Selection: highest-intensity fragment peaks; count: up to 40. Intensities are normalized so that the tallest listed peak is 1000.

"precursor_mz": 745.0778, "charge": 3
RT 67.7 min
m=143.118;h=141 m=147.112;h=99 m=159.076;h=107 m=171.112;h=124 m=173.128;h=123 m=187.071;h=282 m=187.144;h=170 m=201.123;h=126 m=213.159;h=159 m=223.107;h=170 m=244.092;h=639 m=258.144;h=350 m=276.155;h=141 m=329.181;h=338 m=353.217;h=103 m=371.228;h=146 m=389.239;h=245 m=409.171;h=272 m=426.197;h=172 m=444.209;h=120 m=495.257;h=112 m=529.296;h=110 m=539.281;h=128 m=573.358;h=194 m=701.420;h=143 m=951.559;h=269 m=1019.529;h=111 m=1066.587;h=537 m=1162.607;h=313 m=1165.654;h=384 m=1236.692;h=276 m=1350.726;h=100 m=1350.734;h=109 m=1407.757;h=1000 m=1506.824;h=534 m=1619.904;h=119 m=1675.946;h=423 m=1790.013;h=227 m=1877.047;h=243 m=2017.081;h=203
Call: GEGLSIGLVGNAVDIHQAILEK (prob. 70%) or GEGLSIGLVGNAVDLHQAILEK (prob. 25%)
What each peak is under the best match:
ion	m/z
y1	147.112
y2	276.155
y3	389.239
y5	573.358
y6	701.420
y8	951.559
y9	1066.587
y10	1165.654
y11	1236.692
y12	1350.734
y13	1407.757
y14	1506.824
y15	1619.904
y17	1790.013
y18	1877.047
b2	187.071
b3	244.092
b5	444.209
y2-H2O	258.144
y3-H2O	371.228
b5-H2O	426.197
b6-H2O	539.281
a2	159.076
internal GL-CO	143.118
internal GL	171.112
internal LS-CO	173.128
internal LS	201.123
internal LV	213.159

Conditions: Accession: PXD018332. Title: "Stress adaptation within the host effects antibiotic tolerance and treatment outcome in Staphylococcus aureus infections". This one is from Staphylococcus aureus. Sample conditions: extract: insoluble protein fraction, trypsin digest. Peptides were produced with trypsin as the protease. MS used: Q Exactive.